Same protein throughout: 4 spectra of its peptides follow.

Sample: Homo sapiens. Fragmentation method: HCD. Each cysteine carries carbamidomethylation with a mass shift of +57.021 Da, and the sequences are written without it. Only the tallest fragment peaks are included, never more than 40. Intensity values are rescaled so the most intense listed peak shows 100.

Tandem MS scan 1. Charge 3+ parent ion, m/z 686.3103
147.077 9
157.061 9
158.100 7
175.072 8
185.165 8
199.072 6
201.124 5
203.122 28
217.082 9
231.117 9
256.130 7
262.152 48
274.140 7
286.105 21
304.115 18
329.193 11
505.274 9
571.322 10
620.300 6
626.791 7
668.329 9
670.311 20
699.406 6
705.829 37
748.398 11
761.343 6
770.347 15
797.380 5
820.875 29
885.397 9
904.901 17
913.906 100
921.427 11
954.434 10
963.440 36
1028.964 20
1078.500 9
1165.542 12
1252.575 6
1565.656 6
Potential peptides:
- MVGETEASSSSQDKDKDSR - confident
Explained peaks: 147.077 internal-SS-CO, 157.061 internal-SS-H2O, 175.072 internal-SS, 203.122 a2, 231.117 b2, 262.152 y2, 505.274 y4, 620.300 y5, 626.791 y11²⁺, 670.311 y12²⁺, 705.829 y13²⁺, 748.398 y6, 761.343 y14-H2O²⁺, 770.347 y14²⁺, 820.875 y15²⁺, 885.397 y16²⁺, 904.901 y17-H2O²⁺, 913.906 y17²⁺, 954.434 y18-H2O²⁺, 963.440 y18²⁺, 1028.964 prec²⁺, 1078.500 y9, 1165.542 y10, 1252.575 y11

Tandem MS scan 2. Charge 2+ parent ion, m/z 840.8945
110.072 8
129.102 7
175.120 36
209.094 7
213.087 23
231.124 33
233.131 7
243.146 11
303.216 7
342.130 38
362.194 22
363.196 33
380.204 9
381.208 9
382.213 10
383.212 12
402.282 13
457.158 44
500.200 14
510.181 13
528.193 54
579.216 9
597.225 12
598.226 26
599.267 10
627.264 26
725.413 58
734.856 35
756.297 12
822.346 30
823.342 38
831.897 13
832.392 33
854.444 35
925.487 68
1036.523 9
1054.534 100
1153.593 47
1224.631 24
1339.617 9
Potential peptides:
- PDEDAVEAEGHEVKR - confident
Explained peaks: 110.072 imm. H, 175.120 y1, 213.087 b2, 303.216 y2, 342.130 b3, 402.282 y3, 457.158 b4, 500.200 a5, 510.181 b5-H2O, 528.193 b5, 599.267 a6, 627.264 b6, 725.413 y6, 734.856 y13²⁺, 756.297 b7, 831.897 prec-H2O²⁺, 832.392 prec-NH3²⁺, 854.444 y7, 925.487 y8, 1036.523 y9-H2O, 1054.534 y9, 1153.593 y10, 1224.631 y11

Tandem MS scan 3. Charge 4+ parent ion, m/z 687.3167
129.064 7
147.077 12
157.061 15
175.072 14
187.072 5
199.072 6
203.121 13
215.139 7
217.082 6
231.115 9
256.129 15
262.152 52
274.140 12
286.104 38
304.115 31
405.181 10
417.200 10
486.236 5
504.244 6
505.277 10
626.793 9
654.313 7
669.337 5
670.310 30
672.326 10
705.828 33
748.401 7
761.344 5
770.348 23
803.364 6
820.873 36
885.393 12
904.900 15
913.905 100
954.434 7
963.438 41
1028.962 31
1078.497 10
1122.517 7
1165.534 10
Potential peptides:
- SSEISSVMVGETEASSSSQDKDKDSR - confident
Explained peaks: 147.077 a2, 157.061 b2-H2O, 175.072 b2, 187.072 internal-GE, 199.072 internal-SE-H2O, 203.121 internal-VM-CO, 217.082 internal-SE, 231.115 internal-VM, 256.129 internal-SSV-H2O, 262.152 y2, 274.140 internal-SSV, 286.104 b3-H2O, 304.115 b3, 405.181 internal-SSVM, 417.200 b4, 505.277 y4, 626.793 y11²⁺, 670.310 y12²⁺, 672.326 b7-H2O, 705.828 y13²⁺, 748.401 y6, 761.344 y14-H2O²⁺, 770.348 y14²⁺, 803.364 b8-H2O, 820.873 y15²⁺, 885.393 y16²⁺, 904.900 y17-H2O²⁺, 913.905 y17²⁺, 954.434 y18-H2O²⁺, 963.438 y18²⁺, 1028.962 y19²⁺

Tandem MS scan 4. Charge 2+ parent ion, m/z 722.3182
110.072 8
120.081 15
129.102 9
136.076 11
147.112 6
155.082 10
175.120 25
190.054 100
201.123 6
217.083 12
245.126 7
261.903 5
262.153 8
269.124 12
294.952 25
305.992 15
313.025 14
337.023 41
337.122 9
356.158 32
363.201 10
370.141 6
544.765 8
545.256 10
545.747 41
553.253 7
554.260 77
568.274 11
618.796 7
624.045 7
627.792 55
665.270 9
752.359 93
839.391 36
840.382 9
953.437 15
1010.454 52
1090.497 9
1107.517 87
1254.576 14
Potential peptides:
- (+42.01)-M(+15.99)FPGNSPSYTER - confident
Explained peaks: 120.081 imm. F, 136.076 imm. Y, 155.082 internal-PG, 175.120 y1, 190.054 b1, 269.124 internal-PGN, 337.122 b2, 356.158 internal-PGNS, 545.256 y10-H2O²⁺, 545.747 y10-NH3²⁺, 554.260 y10²⁺, 568.274 y4, 627.792 y11²⁺, 752.359 y6, 839.391 y7, 953.437 y8, 1010.454 y9, 1107.517 y10, 1254.576 y11

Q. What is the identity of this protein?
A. Serine/threonine-protein phosphatase 4 regulatory subunit 2 (PPP4R2, Q9NY27).

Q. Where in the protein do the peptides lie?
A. MFPGNSPSYTER (154-165), PDEDAVEAEGHEVKR (233-247), SSEISSVMVGETEASSSSQDKDKDSR (265-290), MVGETEASSSSQDKDKDSR (272-290).

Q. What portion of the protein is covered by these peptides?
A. Of the 417 residues in the protein, the peptides cover 53, or 13%.